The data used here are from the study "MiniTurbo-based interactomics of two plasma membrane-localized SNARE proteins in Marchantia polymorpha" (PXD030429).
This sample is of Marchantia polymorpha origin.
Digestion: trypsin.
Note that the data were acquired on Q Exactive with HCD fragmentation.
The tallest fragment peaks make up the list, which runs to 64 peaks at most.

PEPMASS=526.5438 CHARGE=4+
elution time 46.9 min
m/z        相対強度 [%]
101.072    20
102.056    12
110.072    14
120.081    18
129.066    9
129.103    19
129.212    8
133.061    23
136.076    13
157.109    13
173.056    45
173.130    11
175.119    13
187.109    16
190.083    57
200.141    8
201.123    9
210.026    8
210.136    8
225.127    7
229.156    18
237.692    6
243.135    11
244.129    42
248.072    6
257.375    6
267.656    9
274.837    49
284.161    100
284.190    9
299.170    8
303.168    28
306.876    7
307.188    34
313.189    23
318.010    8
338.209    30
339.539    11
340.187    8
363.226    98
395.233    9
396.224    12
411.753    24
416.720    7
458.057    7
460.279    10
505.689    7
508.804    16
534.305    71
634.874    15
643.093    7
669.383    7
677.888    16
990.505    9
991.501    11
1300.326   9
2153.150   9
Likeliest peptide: RTPTRLPPPPPGSSQPVYR
Confidence: fairly high, 90%
Calculated mass: 2102.1385 Da | Mass error: +3.6 ppm | Intensity explained: 38% | Cleavages seen: 8 of 18 | From protein: dynamin GTPase (AXG93_1838s1110, A0A176WGT2) | Protein positions: 936-954 | Measured neutral mass: 2102.146 Da | Residues the ladder does not order: R1-L6, P11-S13, S14-Q15, P16-Y18
Assignments: 101.072: immonium Q; 136.076: immonium Y; 157.109: y1-18; 175.119: y1; 267.656: y4^2+; 274.837: b7^3+; 307.188: b8^3+; 339.539: b9^3+; 363.226: b6^2+; 411.753: b7^2+; 460.279: b8^2+; 508.804: b9^2+; 534.305: y4; 677.888: b13^2+; 990.505: y9; 991.501: y9 isotope